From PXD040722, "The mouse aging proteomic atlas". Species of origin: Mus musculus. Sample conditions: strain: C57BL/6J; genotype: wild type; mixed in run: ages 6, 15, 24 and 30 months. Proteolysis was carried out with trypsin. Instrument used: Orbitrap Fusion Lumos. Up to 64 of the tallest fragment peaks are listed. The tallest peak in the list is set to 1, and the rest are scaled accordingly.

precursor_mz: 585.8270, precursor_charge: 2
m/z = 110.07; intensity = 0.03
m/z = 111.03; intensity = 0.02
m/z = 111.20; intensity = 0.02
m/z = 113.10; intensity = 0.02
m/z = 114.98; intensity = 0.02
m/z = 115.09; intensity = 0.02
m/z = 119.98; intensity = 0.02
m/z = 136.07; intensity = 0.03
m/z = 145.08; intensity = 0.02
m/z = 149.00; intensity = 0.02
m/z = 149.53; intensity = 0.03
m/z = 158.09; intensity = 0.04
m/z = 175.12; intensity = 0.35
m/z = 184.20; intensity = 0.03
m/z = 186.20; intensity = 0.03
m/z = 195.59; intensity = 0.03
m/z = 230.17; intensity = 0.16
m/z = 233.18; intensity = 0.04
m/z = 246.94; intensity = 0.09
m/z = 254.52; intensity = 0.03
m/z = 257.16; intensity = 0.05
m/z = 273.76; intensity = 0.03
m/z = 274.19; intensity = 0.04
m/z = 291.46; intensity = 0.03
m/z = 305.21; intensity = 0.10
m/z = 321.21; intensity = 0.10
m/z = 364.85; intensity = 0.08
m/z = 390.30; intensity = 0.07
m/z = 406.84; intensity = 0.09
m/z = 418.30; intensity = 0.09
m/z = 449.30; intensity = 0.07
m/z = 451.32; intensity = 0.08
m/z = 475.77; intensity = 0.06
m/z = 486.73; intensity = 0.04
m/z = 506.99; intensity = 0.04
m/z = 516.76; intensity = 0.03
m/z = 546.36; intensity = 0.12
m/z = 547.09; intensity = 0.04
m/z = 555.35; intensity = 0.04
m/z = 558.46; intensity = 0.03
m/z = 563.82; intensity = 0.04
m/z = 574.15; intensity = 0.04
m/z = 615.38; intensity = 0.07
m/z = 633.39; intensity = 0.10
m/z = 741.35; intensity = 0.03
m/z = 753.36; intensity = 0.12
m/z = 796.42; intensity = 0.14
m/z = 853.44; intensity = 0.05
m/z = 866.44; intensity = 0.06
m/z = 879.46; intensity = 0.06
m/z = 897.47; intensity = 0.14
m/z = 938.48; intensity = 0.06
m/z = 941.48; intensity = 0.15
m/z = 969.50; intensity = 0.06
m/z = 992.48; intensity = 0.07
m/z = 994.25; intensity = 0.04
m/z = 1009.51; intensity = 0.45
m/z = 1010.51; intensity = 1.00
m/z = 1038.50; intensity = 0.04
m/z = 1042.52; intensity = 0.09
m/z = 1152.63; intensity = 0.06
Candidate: (tmtpro)-LQSM(diox)TVR (90%)
Chemical formula: C42[13C]7H88N12[15N]2O16S; Mass error: -0.4 ppm; Explained intensity: 29%; Cleavages seen: 6 of 6; Source protein: Titin (Ttn, A2ASS6); Organism: Mus musculus; Residues the ladder does not order: none
Labelled peaks:
m/z = 110.07; intensity = 0.03; assignment = ?
m/z = 111.03; intensity = 0.02; assignment = ?
m/z = 111.20; intensity = 0.02; assignment = ?
m/z = 113.10; intensity = 0.02; assignment = ?
m/z = 114.98; intensity = 0.02; assignment = ?
m/z = 115.09; intensity = 0.02; assignment = ?
m/z = 119.98; intensity = 0.02; assignment = ?
m/z = 136.07; intensity = 0.03; assignment = ?
m/z = 145.08; intensity = 0.02; assignment = ?
m/z = 149.00; intensity = 0.02; assignment = ?
m/z = 149.53; intensity = 0.03; assignment = ?
m/z = 158.09; intensity = 0.04; assignment = y1-NH3
m/z = 175.12; intensity = 0.35; assignment = y1
m/z = 184.20; intensity = 0.03; assignment = ?
m/z = 186.20; intensity = 0.03; assignment = ?
m/z = 195.59; intensity = 0.03; assignment = ?
m/z = 230.17; intensity = 0.16; assignment = ?
m/z = 233.18; intensity = 0.04; assignment = ?
m/z = 246.94; intensity = 0.09; assignment = ?
m/z = 254.52; intensity = 0.03; assignment = ?
m/z = 257.16; intensity = 0.05; assignment = y2-NH3
m/z = 273.76; intensity = 0.03; assignment = ?
m/z = 274.19; intensity = 0.04; assignment = y2
m/z = 291.46; intensity = 0.03; assignment = ?
m/z = 305.21; intensity = 0.10; assignment = whole tag
m/z = 321.21; intensity = 0.10; assignment = ?
m/z = 364.85; intensity = 0.08; assignment = ?
m/z = 390.30; intensity = 0.07; assignment = a1
m/z = 406.84; intensity = 0.09; assignment = ?
m/z = 418.30; intensity = 0.09; assignment = b1
m/z = 449.30; intensity = 0.07; assignment = ?
m/z = 451.32; intensity = 0.08; assignment = ?
m/z = 475.77; intensity = 0.06; assignment = ?
m/z = 486.73; intensity = 0.04; assignment = ?
m/z = 506.99; intensity = 0.04; assignment = ?
m/z = 516.76; intensity = 0.03; assignment = ?
m/z = 546.36; intensity = 0.12; assignment = b2
m/z = 547.09; intensity = 0.04; assignment = ?
m/z = 555.35; intensity = 0.04; assignment = ?
m/z = 558.46; intensity = 0.03; assignment = ?
m/z = 563.82; intensity = 0.04; assignment = ?
m/z = 574.15; intensity = 0.04; assignment = ?
m/z = 615.38; intensity = 0.07; assignment = b3-H2O
m/z = 633.39; intensity = 0.10; assignment = b3
m/z = 741.35; intensity = 0.03; assignment = ?
m/z = 753.36; intensity = 0.12; assignment = y6
m/z = 796.42; intensity = 0.14; assignment = b4
m/z = 853.44; intensity = 0.05; assignment = ?
m/z = 866.44; intensity = 0.06; assignment = ?
m/z = 879.46; intensity = 0.06; assignment = b5-H2O
m/z = 897.47; intensity = 0.14; assignment = b5
m/z = 938.48; intensity = 0.06; assignment = ?
m/z = 941.48; intensity = 0.15; assignment = ?
m/z = 969.50; intensity = 0.06; assignment = ?
m/z = 992.48; intensity = 0.07; assignment = ?
m/z = 994.25; intensity = 0.04; assignment = ?
m/z = 1009.51; intensity = 0.45; assignment = ?
m/z = 1010.51; intensity = 1.00; assignment = ?
m/z = 1038.50; intensity = 0.04; assignment = ?
m/z = 1042.52; intensity = 0.09; assignment = ?
m/z = 1152.63; intensity = 0.06; assignment = ?